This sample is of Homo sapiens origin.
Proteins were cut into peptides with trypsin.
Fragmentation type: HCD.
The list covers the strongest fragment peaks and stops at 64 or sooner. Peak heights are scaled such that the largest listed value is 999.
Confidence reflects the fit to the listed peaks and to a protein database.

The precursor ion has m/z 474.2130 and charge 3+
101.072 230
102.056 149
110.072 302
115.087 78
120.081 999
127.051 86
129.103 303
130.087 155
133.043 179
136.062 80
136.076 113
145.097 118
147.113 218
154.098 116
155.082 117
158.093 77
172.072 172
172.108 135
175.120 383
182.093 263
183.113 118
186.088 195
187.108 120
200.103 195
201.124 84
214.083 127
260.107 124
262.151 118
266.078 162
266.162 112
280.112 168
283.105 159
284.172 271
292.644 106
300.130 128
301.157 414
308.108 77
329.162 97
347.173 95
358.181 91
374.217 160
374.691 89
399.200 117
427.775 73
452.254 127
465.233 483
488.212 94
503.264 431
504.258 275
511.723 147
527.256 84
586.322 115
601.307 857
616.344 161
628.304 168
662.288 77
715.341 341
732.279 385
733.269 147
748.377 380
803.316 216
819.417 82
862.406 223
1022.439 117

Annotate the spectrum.
y1 (147.113); y2 (284.172); y3++ (200.103); y4 (527.256); y5 (628.304); y6 (715.341); y7 (862.406); y8++ (511.723); b2 (172.072); b3 (300.130); b4 (399.200); b9 (1022.439); y1-H2O (129.103); y1-NH3 (130.087); y2-H2O (266.162); b3-NH3 (283.105); immonium Q (101.072); immonium H (110.072); immonium F (120.081); immonium C(cam) (133.043)

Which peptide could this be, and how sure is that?
NGQVC[Carbamidomethyl]FSTQDHK
Estimated confidence: 99%